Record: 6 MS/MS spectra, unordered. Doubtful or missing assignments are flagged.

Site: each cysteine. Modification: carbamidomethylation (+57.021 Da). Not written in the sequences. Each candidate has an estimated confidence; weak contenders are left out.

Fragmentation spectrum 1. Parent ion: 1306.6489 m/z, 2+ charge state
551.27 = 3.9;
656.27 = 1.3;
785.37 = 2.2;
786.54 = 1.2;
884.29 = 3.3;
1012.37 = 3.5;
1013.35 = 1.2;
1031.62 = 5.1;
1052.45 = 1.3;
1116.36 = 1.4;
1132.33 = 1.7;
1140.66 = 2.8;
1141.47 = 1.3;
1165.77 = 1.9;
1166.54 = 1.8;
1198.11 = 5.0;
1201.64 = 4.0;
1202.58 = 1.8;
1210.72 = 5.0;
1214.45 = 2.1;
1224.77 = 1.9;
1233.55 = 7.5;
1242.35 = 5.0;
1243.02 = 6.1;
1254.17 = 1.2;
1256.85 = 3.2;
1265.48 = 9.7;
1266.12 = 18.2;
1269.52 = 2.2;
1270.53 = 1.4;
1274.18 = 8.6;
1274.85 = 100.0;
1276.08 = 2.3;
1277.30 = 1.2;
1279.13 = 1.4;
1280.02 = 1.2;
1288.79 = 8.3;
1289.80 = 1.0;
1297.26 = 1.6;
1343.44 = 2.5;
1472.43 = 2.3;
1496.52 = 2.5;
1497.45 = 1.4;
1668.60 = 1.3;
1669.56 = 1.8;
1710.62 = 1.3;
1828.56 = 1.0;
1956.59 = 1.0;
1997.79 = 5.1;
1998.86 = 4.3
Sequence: ALGREEEVQKENLTAM[+15.9949]MDGYIAK
Posterior probability: 0.55
Alternative assignments: ALGREEEVQKENLTAMM[+15.9949]DGYIAK, probability 0.40
What each peak is, assuming the first: b22++ (1233.55), b18++ (1031.62), b21++ (1198.11), y5 (551.27), b9 (1012.37), b8 (884.29), b10 (1140.66), b13 (1496.52), y12 (1343.44), y13 (1472.43), b7 (785.37), b11 (1269.52), y21++ (1214.45), b13 isotope (1497.45), y10 (1116.36), b11 isotope (1270.53), b10 isotope (1141.47), b9 isotope (1013.35), b7 isotope (786.54)

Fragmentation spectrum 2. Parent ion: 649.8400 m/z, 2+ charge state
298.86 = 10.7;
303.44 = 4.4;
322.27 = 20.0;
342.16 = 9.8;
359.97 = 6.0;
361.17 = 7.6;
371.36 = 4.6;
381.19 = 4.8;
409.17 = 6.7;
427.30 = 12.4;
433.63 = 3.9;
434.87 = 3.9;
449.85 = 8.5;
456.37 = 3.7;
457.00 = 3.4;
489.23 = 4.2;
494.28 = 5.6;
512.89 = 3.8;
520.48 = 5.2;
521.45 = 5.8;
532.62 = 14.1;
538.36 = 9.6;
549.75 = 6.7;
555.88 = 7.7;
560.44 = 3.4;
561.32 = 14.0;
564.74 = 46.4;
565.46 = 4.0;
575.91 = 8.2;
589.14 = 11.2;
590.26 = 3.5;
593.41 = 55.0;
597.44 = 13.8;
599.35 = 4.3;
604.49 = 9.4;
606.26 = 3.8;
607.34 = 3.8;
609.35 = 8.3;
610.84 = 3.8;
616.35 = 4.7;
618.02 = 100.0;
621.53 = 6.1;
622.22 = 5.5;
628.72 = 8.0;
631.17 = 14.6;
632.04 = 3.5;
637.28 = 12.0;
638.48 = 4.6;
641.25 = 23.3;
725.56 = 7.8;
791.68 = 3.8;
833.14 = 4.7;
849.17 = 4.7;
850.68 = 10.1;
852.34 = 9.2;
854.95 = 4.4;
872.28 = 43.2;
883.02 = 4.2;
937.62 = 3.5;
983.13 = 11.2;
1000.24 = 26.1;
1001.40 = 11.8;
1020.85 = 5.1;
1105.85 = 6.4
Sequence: IGKQM[+15.9949]QFFGAR
Posterior probability: 0.99
What each peak is: y10++ (593.41), y9++ (564.74), y7 (872.28), y8 (1000.24), b4 (427.30), y8 isotope (1001.40), b3 (298.86), y4 (449.85), b4-H2O (409.17), b7 (849.17)

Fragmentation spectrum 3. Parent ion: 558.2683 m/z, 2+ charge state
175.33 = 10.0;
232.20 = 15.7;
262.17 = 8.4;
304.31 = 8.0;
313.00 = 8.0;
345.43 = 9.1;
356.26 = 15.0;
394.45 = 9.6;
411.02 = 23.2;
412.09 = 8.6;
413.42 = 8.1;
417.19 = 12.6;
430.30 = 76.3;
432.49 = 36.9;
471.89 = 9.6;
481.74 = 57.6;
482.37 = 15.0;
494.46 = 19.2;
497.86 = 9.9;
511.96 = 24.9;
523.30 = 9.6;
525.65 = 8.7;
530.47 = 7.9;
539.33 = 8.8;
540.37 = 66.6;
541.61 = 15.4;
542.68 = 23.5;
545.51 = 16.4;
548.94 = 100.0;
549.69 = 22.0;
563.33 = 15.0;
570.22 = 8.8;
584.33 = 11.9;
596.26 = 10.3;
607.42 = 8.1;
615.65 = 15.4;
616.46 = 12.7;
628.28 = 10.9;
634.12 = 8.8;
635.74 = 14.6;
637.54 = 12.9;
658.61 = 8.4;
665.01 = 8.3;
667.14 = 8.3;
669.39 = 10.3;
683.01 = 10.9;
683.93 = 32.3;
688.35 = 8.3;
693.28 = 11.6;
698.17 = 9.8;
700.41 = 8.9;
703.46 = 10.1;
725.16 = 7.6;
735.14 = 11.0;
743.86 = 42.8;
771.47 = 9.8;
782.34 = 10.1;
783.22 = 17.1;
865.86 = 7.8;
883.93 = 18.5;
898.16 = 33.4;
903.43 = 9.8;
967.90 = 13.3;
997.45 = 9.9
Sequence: [-17.0265]-QQNGAAMSLGR
Posterior probability: 0.99
What each peak is: precursor-H2O++ (548.94), y4 (432.49), b7 (683.93), b4 (411.02), y2 (232.20), y5 (563.33), y6 (634.12), b4 isotope (412.09), b7-NH3 (667.14)

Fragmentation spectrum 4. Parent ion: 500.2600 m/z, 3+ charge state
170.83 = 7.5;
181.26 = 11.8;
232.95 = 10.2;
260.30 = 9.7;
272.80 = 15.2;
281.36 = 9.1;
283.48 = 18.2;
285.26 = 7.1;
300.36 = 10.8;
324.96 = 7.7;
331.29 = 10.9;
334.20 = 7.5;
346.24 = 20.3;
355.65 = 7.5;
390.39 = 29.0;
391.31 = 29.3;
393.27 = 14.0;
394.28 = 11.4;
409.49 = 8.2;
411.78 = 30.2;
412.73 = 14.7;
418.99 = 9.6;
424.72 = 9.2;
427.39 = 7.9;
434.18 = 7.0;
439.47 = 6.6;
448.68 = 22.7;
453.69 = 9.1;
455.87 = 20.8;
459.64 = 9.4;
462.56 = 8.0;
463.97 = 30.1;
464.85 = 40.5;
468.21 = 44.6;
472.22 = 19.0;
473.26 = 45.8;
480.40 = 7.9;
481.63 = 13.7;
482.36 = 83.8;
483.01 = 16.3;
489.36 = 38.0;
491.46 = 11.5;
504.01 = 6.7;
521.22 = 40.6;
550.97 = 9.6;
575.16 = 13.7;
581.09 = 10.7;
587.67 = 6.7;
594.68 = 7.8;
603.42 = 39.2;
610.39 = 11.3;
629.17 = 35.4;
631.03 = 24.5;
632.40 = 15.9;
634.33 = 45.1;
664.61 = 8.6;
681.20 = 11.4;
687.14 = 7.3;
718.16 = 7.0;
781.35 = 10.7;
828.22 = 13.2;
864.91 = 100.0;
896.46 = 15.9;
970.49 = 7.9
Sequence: VALYGVDFLMQDK
Posterior probability: 0.99
What each peak is: y5 (634.33), y4 (521.22), b6 (603.42), y6++ (391.31), y7++ (448.68), y7 (896.46), b11-H2O++ (610.39), y6 (781.35)

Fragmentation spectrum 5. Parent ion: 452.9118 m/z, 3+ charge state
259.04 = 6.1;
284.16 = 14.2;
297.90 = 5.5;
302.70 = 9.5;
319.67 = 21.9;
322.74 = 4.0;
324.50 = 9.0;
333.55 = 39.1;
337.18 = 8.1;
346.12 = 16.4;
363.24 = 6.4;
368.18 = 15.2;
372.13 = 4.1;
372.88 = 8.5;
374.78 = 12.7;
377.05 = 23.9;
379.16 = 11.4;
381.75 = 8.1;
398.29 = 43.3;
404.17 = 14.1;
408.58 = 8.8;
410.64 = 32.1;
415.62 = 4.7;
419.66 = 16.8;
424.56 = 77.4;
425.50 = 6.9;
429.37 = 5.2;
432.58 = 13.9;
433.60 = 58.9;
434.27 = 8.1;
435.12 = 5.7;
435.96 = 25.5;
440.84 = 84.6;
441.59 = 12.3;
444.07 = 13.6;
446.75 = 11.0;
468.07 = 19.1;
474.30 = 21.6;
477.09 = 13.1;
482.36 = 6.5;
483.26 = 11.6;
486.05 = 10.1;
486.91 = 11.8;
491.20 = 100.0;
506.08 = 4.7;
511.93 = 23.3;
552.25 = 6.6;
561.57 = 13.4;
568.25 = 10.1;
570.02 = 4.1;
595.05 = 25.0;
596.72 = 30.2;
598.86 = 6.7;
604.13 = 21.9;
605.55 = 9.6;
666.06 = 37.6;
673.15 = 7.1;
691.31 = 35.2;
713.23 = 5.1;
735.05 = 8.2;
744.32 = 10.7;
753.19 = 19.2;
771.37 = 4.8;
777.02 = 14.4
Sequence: DTHGALASLSSVAK
Posterior probability: 0.99
What each peak is: y5 (491.20), b9-H2O++ (424.56), b9++ (433.60), b7++ (333.55), b7 (666.06), y7 (691.31), b13-H2O++ (596.72), b6 (595.05), b8++ (377.05), y6 (604.13), b8 (753.19), y7++ (346.12), y4 (404.17), b10++ (477.09), y6++ (302.70), y8++ (381.75)

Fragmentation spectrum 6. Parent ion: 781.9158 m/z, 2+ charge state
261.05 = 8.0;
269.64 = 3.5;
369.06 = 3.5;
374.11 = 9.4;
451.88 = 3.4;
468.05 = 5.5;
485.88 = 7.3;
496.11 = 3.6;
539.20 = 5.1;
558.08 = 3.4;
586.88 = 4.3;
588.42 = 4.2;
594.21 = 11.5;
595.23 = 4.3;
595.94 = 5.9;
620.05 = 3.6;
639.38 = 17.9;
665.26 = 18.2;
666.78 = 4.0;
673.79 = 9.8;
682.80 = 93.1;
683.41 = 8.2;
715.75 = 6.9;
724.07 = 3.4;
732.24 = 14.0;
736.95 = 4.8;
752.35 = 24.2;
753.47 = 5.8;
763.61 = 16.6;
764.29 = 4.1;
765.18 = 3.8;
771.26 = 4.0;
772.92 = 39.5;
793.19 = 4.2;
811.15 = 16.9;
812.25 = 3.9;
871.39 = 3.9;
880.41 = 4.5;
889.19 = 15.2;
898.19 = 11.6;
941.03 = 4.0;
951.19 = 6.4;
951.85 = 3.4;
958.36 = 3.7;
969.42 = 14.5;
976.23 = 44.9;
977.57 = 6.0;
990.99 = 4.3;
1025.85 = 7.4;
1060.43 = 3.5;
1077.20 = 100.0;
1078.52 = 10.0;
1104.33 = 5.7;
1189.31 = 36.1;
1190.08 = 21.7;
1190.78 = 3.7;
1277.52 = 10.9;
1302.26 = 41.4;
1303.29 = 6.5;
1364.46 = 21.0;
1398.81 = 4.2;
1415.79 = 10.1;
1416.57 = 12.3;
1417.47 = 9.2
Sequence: VVSSITSHSAGYLNK
Posterior probability: 0.99
What each peak is: y10 (1077.20), y13++ (682.80), y9 (976.23), b13 (1302.26), precursor-H2O++ (772.92), b12 (1189.31), y7 (752.35), y13 (1364.46), y6 (665.26), y12++ (639.38), b8 (811.15), y8 (889.19), b10 (969.42), y14++ (732.24), b14 (1416.57), b9 (898.19), y5 (594.21), y12 (1277.52), y13-H2O++ (673.79), y3 (374.11), b14 isotope (1417.47), y2 (261.05), b13 isotope (1303.29), b10-H2O (951.19), y11++ (595.94), y7 isotope (753.47), b5-H2O (468.05), y10++ (539.20), b9-H2O (880.41), y5 isotope (595.23), b8-H2O (793.19), y8-H2O (871.39), b8 isotope (812.25), y9-H2O (958.36), y10-NH3 (1060.43)

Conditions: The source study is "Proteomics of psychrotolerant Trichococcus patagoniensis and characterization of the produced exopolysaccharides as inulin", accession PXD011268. The material is from Trichococcus patagoniensis. Digestion was done with trypsin. These are CID spectra acquired on LTQ Orbitrap. Fragment tolerance: 0.5 m/z.